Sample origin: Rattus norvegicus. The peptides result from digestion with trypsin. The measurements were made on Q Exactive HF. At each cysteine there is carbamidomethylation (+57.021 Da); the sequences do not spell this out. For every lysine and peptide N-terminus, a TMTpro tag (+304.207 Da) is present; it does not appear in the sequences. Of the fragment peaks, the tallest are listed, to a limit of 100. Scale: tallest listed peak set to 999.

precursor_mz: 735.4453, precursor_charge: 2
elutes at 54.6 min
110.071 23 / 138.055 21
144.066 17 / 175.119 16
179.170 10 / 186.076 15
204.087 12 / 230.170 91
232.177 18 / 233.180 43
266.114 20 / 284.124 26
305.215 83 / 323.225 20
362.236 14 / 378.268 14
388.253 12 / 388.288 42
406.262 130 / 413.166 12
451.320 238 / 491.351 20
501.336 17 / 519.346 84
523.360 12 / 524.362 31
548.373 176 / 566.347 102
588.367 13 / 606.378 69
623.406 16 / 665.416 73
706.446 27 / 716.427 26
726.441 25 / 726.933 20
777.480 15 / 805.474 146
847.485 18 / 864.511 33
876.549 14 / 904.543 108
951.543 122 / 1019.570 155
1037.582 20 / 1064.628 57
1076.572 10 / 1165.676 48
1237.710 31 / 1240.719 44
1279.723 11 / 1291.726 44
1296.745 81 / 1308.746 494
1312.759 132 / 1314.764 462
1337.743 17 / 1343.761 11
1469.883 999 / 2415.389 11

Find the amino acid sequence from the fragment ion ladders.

Precursor neutral mass is 1468.876 Da (m/z 735.4453, charge state 2+).

Beginning at water plus a proton (19.018), read the y ions from the C-terminus:
y1 451.320: +432.302 = K(+304.21)
y2 566.347: +115.027 = tentatively D
y3 665.416: +99.069 = V
y5 864.511: +199.095 = a gap that could be A + Q
y6 951.543: +87.032 = S
y7 1064.628: +113.085 = L/I
From the last y ion up to MH+: 405.26 = T with the terminal +304.21

b series, N-terminal residue first, counted from a proton (1.007):
b1 406.262: +405.255 = T with the terminal +304.21
b2 519.346: +113.084 = L/I
b3 606.378: +87.032 = S
b5 805.474: +199.096 = a gap that could be A + Q
b6 904.543: +99.069 = V
b7 1019.570: +115.027 = tentatively D
Going from the last b ion to the whole peptide (MH+ minus water): 432.30 = K(+304.21)

From these steps alone: TLS[199.096]V[115.027]K. Read L as L or I.

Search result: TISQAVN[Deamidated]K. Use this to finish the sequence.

QA weighs 199.096, for the gap of 199.096.
N[Deamidated] weighs 115.027, for the gap of 115.027.
Its calculated mass is 1468.875 Da, and the precursor gives 1468.876.

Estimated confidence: very strong
Fragment matches: 451.320 [y1], 566.347 [y2], 665.416 [y3], 864.511 [y5], 951.543 [y6], 1064.628 [y7], 406.262 [b1], 519.346 [b2], 606.378 [b3], 805.474 [b5], 904.543 [b6], 1019.570 [b7], 847.485 [y5-NH3], 501.336 [b2-H2O], 588.367 [b3-H2O], 716.427 [b4-H2O], 378.268 [a1], 491.351 [a2], 777.480 [a5], 876.549 [a6], 726.441 [parent-H2O++], 726.933 [parent-NH3++], 1469.883 [parent], 305.215 [whole tag]